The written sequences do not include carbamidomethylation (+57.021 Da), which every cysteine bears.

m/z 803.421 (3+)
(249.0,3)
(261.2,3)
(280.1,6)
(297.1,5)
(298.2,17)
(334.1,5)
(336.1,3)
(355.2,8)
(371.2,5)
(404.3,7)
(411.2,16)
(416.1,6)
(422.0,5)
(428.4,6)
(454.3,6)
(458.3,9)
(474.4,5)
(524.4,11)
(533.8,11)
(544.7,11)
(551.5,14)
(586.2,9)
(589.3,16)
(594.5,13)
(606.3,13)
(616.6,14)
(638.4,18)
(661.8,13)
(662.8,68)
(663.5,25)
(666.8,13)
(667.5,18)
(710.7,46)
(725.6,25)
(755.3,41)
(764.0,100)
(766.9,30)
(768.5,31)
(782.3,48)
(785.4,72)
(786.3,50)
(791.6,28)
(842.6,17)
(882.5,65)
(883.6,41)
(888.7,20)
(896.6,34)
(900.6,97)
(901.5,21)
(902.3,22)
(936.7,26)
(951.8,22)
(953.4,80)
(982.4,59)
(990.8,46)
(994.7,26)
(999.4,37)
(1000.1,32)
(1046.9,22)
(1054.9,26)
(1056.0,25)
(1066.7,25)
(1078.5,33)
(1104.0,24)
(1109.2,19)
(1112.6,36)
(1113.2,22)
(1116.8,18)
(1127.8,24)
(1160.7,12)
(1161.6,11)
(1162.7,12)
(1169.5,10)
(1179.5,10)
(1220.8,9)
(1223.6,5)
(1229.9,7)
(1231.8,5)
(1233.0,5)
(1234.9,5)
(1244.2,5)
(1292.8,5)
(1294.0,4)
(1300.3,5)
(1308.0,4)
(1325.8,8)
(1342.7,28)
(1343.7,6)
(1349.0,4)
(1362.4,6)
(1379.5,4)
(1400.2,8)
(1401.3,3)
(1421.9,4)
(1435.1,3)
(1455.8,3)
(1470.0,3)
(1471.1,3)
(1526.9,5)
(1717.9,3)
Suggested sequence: YAYQNEIPVTYLGNGSNIIIR[Label:13C(6)15N(4)]
Estimated probability: 99%
Formula: C103[13C]6H168N24[15N]4O33 | Explained intensity: 40% | Cleavages seen: 13 of 20 | Taxon: Staphylococcus aureus | Precursor neutral mass: 2407.241 Da
Annotation:
ion	m/z
y2	298.2
y3	411.2
y4	524.4
y10 2+	533.8
y5	638.4
b11-H2O 2+	662.8
y6	725.6
y14 2+	764.0
y7	782.3
b15 2+	842.6
b7	882.5
b7 isotope	883.6
y8	896.6
y9	953.4
b18-H2O 2+	990.8
b18 2+	999.4
y10	1066.7
b9	1078.5
b20 2+	1112.6
b10	1179.5
y11	1229.9
b11	1342.7
b11 isotope	1343.7
b12	1455.8
y14	1526.9

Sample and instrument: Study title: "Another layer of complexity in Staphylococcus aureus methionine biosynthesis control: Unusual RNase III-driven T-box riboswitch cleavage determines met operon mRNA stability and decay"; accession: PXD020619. The origin of the sample is Staphylococcus aureus subsp. aureus str. Newman. The sample: strain: Newman; material: cells; medium: chemically defined medium without methionine; treatment: methionine addition after methionine deprivation; dose: 10 mM methionine. Enzyme: trypsin. Low-resolution MS/MS; allow 0.5 m/z on fragment masses.